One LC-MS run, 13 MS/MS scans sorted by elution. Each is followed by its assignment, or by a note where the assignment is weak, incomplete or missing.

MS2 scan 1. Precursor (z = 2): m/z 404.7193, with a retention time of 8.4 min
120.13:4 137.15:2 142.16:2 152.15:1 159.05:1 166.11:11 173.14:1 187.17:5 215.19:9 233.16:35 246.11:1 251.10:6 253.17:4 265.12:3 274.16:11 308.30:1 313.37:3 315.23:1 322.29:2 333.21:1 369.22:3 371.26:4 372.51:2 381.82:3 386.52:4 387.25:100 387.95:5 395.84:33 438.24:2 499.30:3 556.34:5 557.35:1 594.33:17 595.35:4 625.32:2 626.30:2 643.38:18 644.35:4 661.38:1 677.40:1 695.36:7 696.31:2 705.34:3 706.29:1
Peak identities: precursor-H2O²⁺ 395.84 | b6 643.38 | y5 594.33 | y1 166.11 | b2 215.19 | y6 695.36 | b5 556.34 | a2 187.17 | b6 13C 644.35 | imm. F 120.13 | b3 371.26 | y2 253.17 | y5 13C 595.35 | b4 499.30 | y4 438.24 | y6 13C 696.31 | b5 13C 557.35
What it could be: {"LTRQGSF": 0.99}
Molecular formula: C35H57N11O11; Theoretical neutral mass: 807.4239 Da; Order not shown by the fragments: none

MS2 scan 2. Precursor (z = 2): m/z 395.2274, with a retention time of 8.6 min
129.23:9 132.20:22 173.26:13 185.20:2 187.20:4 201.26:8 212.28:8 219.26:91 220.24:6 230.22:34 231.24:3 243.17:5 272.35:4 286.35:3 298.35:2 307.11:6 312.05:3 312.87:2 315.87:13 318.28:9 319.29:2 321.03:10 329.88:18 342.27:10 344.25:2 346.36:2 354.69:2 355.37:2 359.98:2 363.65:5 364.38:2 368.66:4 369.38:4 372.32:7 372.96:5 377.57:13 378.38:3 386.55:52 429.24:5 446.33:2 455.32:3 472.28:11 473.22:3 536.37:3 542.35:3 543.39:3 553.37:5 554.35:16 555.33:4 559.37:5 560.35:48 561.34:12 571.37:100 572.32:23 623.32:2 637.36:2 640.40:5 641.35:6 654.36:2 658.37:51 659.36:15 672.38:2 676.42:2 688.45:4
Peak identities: b5 571.37 | y2 219.26 | precursor-H2O²⁺ 386.55 | b6 658.37 | y5 560.35 | b2 230.22 | b5 13C 572.32 | y1 132.20 | b6²⁺ 329.88 | b5-NH3 554.35 | b6 13C 659.36 | y5 13C 561.34 | b4 472.28 | y3 318.28 | y2-H2O 201.26 | b2-H2O 212.28 | b6-NH3 641.35 | y4-NH3 429.24 | b5-H2O 553.37 | b6-H2O 640.40 | y6 688.45 | b5-NH3 13C 555.33 | b4-NH3 455.32 | b4 13C 473.22 | y5-H2O 542.35 | b3 344.25 | y4 446.33
What it could be: {"TKNQVSL": 0.99}
Molecular formula: C33H60N10O12; Theoretical neutral mass: 788.4392 Da; Order not shown by the fragments: none

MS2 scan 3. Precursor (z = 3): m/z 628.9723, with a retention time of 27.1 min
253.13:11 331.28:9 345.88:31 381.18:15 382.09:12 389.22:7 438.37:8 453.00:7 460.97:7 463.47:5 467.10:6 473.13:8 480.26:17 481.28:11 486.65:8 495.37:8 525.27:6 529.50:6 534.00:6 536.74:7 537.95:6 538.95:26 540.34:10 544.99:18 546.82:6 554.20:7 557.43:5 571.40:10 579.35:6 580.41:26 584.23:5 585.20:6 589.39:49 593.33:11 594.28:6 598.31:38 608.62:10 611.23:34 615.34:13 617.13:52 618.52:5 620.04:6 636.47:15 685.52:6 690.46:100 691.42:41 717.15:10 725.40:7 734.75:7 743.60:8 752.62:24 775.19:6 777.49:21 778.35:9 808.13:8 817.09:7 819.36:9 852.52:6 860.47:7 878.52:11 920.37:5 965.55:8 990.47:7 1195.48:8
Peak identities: y6 690.46 | y6 13C 691.42 | b11²⁺ or y11²⁺ 598.31 | y6²⁺ 345.88 | y14²⁺ 752.62 | y7 777.49 | y15³⁺ or b15³⁺ 544.99 | y4 480.26 | y3 381.18 | y5 593.33 | y8 878.52 | y2 253.13 | y13²⁺ 717.15 | y7 13C 778.35 | b7 819.36 | b15-H2O²⁺ or y15-H2O²⁺ 808.13 | y9 965.55 | b11 1195.48 | b5 554.20 | b4 453.00 | y7²⁺ 389.22 | y10²⁺ 534.00 | b8 920.37
What it could be: {"TC[Trioxidation]EATHKTSTSPIVKSF": 0.85}
Molecular formula: C79H129N21O30S; Theoretical neutral mass: 1883.8935 Da; Order not shown by the fragments: T1-E3, H6-K7, S16-F17

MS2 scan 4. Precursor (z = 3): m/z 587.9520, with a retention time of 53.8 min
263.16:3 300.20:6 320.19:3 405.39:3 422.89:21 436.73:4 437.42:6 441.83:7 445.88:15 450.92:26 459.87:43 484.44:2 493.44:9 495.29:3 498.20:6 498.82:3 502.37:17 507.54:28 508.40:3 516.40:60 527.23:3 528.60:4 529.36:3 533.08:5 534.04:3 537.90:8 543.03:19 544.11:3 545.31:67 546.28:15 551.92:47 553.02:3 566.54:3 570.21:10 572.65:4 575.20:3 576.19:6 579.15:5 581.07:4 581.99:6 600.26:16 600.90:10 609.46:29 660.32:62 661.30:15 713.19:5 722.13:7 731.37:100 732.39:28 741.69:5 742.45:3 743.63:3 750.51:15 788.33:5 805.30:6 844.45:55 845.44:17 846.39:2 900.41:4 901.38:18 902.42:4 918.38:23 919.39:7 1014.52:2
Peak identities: y7 731.37 | y5 545.31 | y6 660.32 | b9²⁺ 516.40 | y8 844.45 | b10²⁺ 551.92 | b8²⁺ 459.87 | b11²⁺ 609.46 | y7 13C 732.39 | b8-H2O²⁺ 450.92 | b8 918.38 | y8²⁺ 422.89 | b10-H2O²⁺ 543.03 | b8-NH3 901.38 | y8 13C 845.44 | b11-H2O²⁺ 600.26 | y5 13C 546.28 | y6 13C 661.30 | b14²⁺ 750.51 | b5-H2O 570.21 | b8 13C 919.39 | b7 805.30 | b7-NH3 788.33 | b8-NH3 13C 902.42 | b8-H2O 900.41 | y2 263.16 | y3 320.19 | y10 1014.52
What it could be: {"QSKN[Deamidated]EC[Carbamidomethyl]GILADPKGPF": 0.80, "Q[Deamidated]SKNEC[Carbamidomethyl]GILADPKGPF": 0.10}
These differ only in where the modification sits.
Source protein: IgGFc-binding protein (FCGBP, Q9Y6R7)

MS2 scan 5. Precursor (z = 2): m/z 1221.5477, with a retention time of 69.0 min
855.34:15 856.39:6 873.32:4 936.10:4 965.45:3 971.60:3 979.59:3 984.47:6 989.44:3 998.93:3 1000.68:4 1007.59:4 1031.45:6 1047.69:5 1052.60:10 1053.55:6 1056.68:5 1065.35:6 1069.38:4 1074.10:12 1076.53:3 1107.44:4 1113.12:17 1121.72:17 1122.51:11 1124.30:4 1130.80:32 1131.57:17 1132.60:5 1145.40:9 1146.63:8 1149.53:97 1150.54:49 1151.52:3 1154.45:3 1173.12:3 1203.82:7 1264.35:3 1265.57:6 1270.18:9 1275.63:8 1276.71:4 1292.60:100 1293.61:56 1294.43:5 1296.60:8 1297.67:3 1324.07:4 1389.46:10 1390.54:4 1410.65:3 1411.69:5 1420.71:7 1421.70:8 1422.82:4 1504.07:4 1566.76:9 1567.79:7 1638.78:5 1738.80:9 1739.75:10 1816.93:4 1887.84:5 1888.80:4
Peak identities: b12 1292.60 | y11 1149.53 | b12 13C 1293.61 | y11 13C 1150.54 | b22²⁺ 1130.80 | b22-H2O²⁺ 1121.72 | y21²⁺ 1113.12 | b21²⁺ 1074.10 | b13 1389.46 | y10 1052.60 | b11 1145.40 | b12-NH3 1275.63 | y12 1296.60 | y10 13C 1053.55 | y15 1638.78 | b18 1887.84 | y13 1411.69 | b12-NH3 13C 1276.71 | b17 1816.93 | b13 13C 1390.54 | b18 13C 1888.80 | y12 13C 1297.67
What it could be: {"SESGQNVTARN[Deamidated]FPPSQDASGDLY with an M+1 precursor": 0.65, "SESGQ[Deamidated]NVTARNFPPSQDASGDLY with an M+1 precursor": 0.25}

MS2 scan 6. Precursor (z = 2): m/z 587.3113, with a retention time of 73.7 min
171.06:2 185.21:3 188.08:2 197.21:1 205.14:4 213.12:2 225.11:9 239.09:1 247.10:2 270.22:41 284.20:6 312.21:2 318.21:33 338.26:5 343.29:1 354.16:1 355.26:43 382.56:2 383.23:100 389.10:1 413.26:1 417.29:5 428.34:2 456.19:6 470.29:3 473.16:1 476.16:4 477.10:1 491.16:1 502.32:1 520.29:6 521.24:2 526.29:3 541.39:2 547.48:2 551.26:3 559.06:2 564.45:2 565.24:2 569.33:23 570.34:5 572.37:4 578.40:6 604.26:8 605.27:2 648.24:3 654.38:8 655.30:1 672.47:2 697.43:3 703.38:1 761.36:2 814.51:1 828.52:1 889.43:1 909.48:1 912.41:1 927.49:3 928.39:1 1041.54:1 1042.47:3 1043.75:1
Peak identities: b6 654.38 | y5 520.29 | precursor-H2O²⁺ 578.40 | b5 526.29 | b9 927.49 | y6 648.24 | b10 1042.47 | y7 761.36 | y5 13C 521.24 | b6 13C 655.30 | b9 13C 928.39
What it could be: {"NVAQLQSSVDL": 0.90}
Molecular formula: C49H84N14O19; Theoretical neutral mass: 1172.6037 Da; Source protein: IgGFc-binding protein (FCGBP, Q9Y6R7); Order not shown by the fragments: N1-Q4, S7-V9

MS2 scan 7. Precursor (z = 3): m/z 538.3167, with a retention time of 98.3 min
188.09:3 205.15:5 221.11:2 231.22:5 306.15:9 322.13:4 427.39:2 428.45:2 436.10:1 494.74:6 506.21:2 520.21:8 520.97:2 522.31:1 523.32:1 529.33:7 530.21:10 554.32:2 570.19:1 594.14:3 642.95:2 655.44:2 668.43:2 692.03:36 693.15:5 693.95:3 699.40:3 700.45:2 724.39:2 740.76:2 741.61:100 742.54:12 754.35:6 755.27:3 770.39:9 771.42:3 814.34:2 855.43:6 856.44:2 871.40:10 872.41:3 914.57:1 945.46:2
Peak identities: b14²⁺ 741.61 | b13²⁺ 692.03 | y2 231.22 | b11²⁺ 594.14 | b7 699.40 | b7 13C 700.45 | b9 945.46 | y8 914.57
What it could be: {"KVTVN[Deamidated]GVDMKLPVVL": 0.95}
Molecular formula: C73H129N17O21S; Theoretical neutral mass: 1611.9270 Da; Source protein: IgGFc-binding protein (FCGBP, Q9Y6R7); Order not shown by the fragments: K1-V7, D8-M9, K10-L11, P12-V13

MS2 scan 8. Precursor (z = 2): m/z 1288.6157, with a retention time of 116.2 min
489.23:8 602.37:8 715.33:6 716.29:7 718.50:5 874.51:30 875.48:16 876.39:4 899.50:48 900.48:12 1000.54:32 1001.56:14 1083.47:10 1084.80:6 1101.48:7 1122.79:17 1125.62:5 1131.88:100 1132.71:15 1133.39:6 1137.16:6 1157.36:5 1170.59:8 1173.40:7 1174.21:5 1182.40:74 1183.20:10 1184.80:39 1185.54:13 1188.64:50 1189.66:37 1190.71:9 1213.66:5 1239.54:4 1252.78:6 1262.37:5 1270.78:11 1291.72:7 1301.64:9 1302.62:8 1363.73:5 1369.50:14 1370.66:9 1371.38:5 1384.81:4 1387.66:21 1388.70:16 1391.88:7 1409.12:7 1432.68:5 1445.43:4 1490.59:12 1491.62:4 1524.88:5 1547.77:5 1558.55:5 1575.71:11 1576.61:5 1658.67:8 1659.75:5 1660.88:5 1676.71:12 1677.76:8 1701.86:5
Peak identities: y21²⁺ 1131.88 | y22²⁺ 1182.40 | y11 1188.64 | y8 899.50 | y11 13C 1189.66 | y9 1000.54 | y9 13C 1001.56 | y8 13C 900.48 | y20²⁺ 1083.47 | y12 1301.64 | b16 1677.76 | y4 489.23 | y12 13C 1302.62 | y11-H2O 1170.59 | y5 602.37 | b7 715.33 | y13 1432.68 | y14 1547.77
What it could be: {"IVTPSGC[Carbamidomethyl]GEQN[Deamidated]MIGMTPTVIAVHY": 0.85}
Molecular formula: C111H178N28O36S3; Theoretical neutral mass: 2575.2121 Da; Source protein: Complement C3 (C3, P01024); Order not shown by the fragments: I1-V2, S5-C7, G8-Q10, G14-M15, P17-V19, A21-Y24

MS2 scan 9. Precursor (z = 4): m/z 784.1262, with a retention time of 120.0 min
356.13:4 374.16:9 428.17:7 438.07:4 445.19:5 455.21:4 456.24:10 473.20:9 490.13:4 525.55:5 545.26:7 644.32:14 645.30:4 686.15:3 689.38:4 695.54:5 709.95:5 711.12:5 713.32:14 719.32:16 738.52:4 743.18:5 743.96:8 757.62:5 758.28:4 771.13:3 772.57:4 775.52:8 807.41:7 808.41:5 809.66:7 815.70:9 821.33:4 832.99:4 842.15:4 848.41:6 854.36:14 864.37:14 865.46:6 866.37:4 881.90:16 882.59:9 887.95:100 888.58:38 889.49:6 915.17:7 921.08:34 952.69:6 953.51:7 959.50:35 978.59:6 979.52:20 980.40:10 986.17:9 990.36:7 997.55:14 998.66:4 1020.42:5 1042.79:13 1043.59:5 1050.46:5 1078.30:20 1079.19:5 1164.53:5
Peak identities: y23³⁺ 887.95 | y25³⁺ 959.50 | y24³⁺ or y16-H2O²⁺ 921.08 | b20²⁺ 1078.30 | y8 979.52 | b20³⁺ 719.32 | y7 864.37 | y5 644.32 | y22³⁺ 854.36 | b19²⁺ 1042.79 | y8 13C 980.40 | b5-NH3 456.24 | b4 374.16 | b5 473.20 | b18²⁺ 986.17 | y13²⁺ 743.96 | y6 807.41 | y4 545.26 | y7 13C 865.46 | y9 1050.46 | y5 13C 645.30 | b5-H2O 455.21 | b4-H2O 356.13
What it could be: {"SGNDVTDISDDRFPKPPEIAN[Deamidated]GYVEHLF": 0.90}
Molecular formula: C139H205N35O48; Theoretical neutral mass: 3132.4676 Da; Source protein: Haptoglobin-related protein (HPR, P00739); Order not shown by the fragments: S1-N3, D7-K15, P16-E18, E25-F28

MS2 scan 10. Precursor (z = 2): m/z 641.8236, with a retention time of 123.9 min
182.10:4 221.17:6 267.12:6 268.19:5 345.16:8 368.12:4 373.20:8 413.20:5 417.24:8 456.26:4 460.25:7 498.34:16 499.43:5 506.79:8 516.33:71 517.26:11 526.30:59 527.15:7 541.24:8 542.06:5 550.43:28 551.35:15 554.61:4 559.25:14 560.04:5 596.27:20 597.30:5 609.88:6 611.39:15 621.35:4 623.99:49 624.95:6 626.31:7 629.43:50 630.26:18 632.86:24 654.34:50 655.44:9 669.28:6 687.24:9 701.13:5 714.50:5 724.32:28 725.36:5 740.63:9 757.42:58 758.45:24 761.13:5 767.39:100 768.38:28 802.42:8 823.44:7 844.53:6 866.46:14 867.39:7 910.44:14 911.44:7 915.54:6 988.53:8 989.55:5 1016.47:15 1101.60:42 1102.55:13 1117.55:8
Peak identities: y7 724.32 | precursor-H2O²⁺ 632.86 | y5 596.27 | b10 1016.47 | y9 910.44 | b5 559.25 | b7 687.24 | a3 345.16 | b3 373.20 | a10 988.53 | b11 1117.55 | b5-H2O 541.24 | b8 802.42 | y9 13C 911.44 | y8 823.44 | b4 460.25 | b7-H2O 669.28 | y2 267.12 | b9 915.54 | y5 13C 597.30 | y7 13C 725.36 | y3 368.12
What it could be: {"C[Carbamidomethyl]VLSVGAN[Deamidated]LTTF": 0.90}
Molecular formula: C56H91N13O19S; Theoretical neutral mass: 1281.6275 Da; Source protein: IgGFc-binding protein (FCGBP, Q9Y6R7); Order not shown by the fragments: C1-L3, G6-A7

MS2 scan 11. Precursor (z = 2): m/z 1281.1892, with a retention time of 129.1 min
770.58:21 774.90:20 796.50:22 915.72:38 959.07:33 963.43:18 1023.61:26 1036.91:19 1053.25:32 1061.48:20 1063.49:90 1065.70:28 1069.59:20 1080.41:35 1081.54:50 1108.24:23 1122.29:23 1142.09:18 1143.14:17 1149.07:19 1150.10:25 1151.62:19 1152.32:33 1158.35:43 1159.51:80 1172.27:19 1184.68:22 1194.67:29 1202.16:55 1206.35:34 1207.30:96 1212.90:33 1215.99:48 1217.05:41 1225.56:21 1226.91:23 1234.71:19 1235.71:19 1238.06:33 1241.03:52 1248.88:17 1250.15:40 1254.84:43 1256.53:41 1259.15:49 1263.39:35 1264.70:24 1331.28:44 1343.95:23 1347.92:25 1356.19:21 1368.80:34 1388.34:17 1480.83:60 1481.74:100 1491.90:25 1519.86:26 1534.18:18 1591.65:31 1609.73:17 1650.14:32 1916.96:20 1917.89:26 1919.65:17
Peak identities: no assignments
What it could be: no reliable match

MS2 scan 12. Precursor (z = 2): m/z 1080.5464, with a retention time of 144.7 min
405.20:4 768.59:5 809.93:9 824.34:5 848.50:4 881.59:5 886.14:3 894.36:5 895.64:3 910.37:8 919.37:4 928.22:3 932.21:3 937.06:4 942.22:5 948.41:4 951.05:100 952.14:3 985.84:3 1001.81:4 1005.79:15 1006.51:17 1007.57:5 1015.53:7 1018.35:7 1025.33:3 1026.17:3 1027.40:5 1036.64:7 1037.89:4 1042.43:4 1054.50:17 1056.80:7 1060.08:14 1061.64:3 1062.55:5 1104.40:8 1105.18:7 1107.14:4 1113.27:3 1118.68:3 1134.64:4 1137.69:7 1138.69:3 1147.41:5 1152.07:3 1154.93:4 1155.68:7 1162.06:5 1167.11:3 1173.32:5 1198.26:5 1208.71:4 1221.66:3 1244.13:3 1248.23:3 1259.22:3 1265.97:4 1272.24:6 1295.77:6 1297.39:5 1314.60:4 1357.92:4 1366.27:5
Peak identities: no assignments
What it could be: unassigned

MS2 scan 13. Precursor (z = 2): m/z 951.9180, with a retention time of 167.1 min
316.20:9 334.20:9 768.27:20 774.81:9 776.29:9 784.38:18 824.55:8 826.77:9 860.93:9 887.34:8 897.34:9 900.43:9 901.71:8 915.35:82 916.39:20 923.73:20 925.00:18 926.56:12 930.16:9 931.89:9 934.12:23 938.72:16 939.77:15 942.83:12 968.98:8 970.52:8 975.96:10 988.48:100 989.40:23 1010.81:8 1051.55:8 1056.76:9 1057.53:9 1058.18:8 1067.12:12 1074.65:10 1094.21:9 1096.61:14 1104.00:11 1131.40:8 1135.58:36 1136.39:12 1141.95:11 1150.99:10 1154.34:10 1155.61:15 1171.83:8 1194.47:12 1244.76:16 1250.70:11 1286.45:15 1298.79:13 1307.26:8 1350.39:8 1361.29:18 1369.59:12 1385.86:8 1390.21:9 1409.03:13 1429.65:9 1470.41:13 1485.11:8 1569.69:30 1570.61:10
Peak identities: y8 988.48 | b7 915.35 | y9 1135.58 | b13 1569.69 | y8 13C 989.40 | b7 13C 916.39 | b6 768.27 | b11 1369.59 | y9 13C 1136.39 | precursor-H2O²⁺ 942.83 | b13 13C 1570.61 | b7-H2O 897.34 | y2 334.20 | a7 887.34
What it could be: {"C[Carbamidomethyl]MITDFFPEDITVEW": 0.90}
Molecular formula: C87H123N17O27S2; Theoretical neutral mass: 1901.8216 Da; Order not shown by the fragments: C1-F6, P8-I11, T12-V13, E14-W15

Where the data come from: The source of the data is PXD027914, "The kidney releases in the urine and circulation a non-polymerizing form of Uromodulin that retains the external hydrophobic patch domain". The sample was obtained from Homo sapiens. Immunoprecipitation with anti-THP+EHP antibody; urea denaturation, TCEP reduction, chloroacetamide alkylation, PNGase F deglycosylation, trypsin/LysC or chymotrypsin digestion, C18 cleanup; Orbitrap Fusion Lumos (CID or EThcD) or Exploris 480 with FAIMS. Sample details: method: Orbitrap Fusion Lumos, chymotrypsin digest, CID. Digested with chymotrypsin. These are CID spectra. Fragment m/z values are accurate only to about 0.5.